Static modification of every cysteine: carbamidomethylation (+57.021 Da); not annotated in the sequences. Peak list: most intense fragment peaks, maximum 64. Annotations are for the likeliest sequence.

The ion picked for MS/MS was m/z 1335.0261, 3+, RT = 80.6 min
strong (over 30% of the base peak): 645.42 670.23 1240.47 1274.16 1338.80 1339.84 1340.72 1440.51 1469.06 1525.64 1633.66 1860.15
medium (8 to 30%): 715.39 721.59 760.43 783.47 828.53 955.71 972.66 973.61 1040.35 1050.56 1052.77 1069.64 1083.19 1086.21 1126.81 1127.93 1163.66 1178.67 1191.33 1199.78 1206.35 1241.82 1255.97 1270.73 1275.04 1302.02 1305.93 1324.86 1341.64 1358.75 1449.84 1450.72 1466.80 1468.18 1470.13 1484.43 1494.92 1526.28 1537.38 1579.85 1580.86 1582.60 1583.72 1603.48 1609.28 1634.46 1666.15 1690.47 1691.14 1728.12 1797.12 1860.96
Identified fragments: 645.42 [y7]; 670.23 [y14(2+)]; 721.59 [b7-H2O]; 760.43 [y8]; 972.66 [y10]; 1050.56 [b10-H2O]; 1069.64 [y11-H2O]; 1126.81 [y33(3+)]; 1178.67 [b12-H2O]; 1240.47 [y36(3+)]; 1241.82 [y13]; 1338.80 [y14]; 1339.84 [y14 M+1]; 1449.84 [y15-NH3 or b28-H2O(2+)]; 1466.80 [y15]; 1494.92 [b15]; 1579.85 [y16]; 1580.86 [y16 M+1]; 1582.60 [y31(2+)]
First choice: ALTPDQLTDLGAQAVLANAYHLFLQPGPDLVDEAGGVGR
Estimated probability: 0.90
PTMs: none | Molecular formula: C178H280N48O57 | Calculated mass: 4002.0487 Da | Error: +1.9 ppm | Protein: Queuine tRNA-ribosyltransferase (tgt, A0A9X5LTS5) | Position in protein: 44-82 | Order not fixed by the main ion series: A1-T3, P4-Q6, L7-T8, D9-V15, L16-F23, G27-D29, L30-V31, E33-R39

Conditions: Taxon: Cutibacterium granulosum DSM 20700. The digestion used trypsin. Data were collected with CID fragmentation on Orbitrap Fusion Lumos. Fragment m/z values are accurate only to about 0.5.